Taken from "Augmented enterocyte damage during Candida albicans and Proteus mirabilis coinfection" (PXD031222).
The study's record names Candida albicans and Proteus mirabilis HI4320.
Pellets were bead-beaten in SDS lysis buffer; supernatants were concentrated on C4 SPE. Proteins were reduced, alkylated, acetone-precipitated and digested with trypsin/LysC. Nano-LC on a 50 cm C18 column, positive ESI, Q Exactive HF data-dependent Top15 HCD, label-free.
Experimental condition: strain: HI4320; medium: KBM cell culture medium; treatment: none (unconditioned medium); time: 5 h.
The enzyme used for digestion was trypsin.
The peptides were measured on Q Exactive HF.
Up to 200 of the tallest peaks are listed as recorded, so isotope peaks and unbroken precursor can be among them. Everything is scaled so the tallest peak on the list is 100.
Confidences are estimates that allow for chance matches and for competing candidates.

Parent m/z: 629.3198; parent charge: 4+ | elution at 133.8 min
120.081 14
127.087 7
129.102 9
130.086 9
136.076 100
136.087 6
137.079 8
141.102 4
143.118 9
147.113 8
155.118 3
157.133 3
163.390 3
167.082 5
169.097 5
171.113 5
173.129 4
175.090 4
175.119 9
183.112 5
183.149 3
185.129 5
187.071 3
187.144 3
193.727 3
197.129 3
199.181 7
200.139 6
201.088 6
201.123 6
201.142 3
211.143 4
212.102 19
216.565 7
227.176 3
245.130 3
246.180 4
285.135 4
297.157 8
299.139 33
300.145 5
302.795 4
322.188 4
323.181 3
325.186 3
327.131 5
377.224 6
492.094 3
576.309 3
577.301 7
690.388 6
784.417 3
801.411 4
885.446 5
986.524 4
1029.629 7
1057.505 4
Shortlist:
- YYPNISLHFHQGAPAQLAEMVK 90%
Modified residues: none
Formula: C116H172N30O31S
Error: -1.0 ppm
Explained intensity: 70%
Cleavages seen: 8 of 21
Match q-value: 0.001
Source protein: Cys regulon transcriptional activator ( LysR-family transcriptional regulator) (cysB, B4F187)
Residues: 118-139
Protein's organism: Proteus mirabilis
Measured neutral mass: 2513.250 Da
Residues the ladder does not order: P3-A13, P14-Q16, A18-E19
Marked peaks: 136.076 = imm(Y); 299.139 = a2; 212.102 = int PN; 120.081 = imm(F); 130.086 = y1-NH3; 129.102 = y1-H2O; 147.113 = y1; 137.079 = imm(Y) isotope; 297.157 = int PAQ; 577.301 = y5; 201.123 = int IS; 201.088 = int AE; 377.224 = y3; 690.388 = y6; 169.097 = int AP; 185.129 = int LA; 300.145 = a2 isotope; 183.112 = int IS-H2O; 327.131 = b2; 173.129 = int IS-CO; 246.180 = y2; 986.524 = y9; 285.135 = int HF; 141.102 = int AP-CO; 801.411 = y7-NH3; 157.133 = int LA-CO; 325.186 = int PNI; 784.417 = y21+++